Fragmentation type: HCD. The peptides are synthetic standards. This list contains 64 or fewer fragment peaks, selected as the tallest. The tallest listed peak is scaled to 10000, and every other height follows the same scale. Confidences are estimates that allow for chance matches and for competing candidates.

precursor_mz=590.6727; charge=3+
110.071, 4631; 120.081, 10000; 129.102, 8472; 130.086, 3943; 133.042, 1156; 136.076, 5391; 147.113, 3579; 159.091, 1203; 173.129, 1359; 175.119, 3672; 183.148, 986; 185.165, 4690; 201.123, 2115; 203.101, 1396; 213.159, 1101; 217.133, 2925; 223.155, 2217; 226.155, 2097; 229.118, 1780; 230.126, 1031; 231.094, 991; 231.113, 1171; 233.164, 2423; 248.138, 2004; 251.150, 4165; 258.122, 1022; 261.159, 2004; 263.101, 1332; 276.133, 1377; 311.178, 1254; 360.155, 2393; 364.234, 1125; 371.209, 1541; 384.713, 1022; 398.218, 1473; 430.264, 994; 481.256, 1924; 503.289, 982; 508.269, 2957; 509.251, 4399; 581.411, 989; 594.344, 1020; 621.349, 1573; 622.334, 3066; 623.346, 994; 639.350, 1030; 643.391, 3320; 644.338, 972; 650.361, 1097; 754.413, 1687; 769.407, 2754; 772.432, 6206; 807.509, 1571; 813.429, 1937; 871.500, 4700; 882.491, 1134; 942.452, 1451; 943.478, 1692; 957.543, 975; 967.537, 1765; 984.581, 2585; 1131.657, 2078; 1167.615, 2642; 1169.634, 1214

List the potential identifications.
QFLHLFLVEGRPSVK (confidence 99%)

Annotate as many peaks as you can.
{"y1": 147.113, "y4": 430.264, "y6": 643.391, "y7": 772.432, "y8": 871.500, "y9": 984.581, "y10": 1131.657, "b2": 276.133, "b5": 639.350, "y1-H2O": 129.102, "y1-NH3": 130.086, "y7-H2O": 754.413, "b2-H2O": 258.122, "b3-H2O": 371.209, "b4-H2O": 508.269, "b4-NH3": 509.251, "b5-H2O": 621.349, "b5-NH3": 622.334, "b5-H2O++": 311.178, "b6-NH3": 769.407, "b6-H2O++": 384.713, "b7-NH3": 882.491, "b10-NH3": 1167.615, "a2": 248.138, "int LV-CO": 185.165, "int VE-CO": 201.123, "int LV": 213.159, "int LH-CO": 223.155, "int VE": 229.118, "int FL-CO": 233.164, "int LH": 251.150, "int FL": 261.159, "int LHL": 364.234, "int FLH": 398.218, "H immonium": 110.071, "F immonium": 120.081}

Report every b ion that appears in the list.
b2 and b5.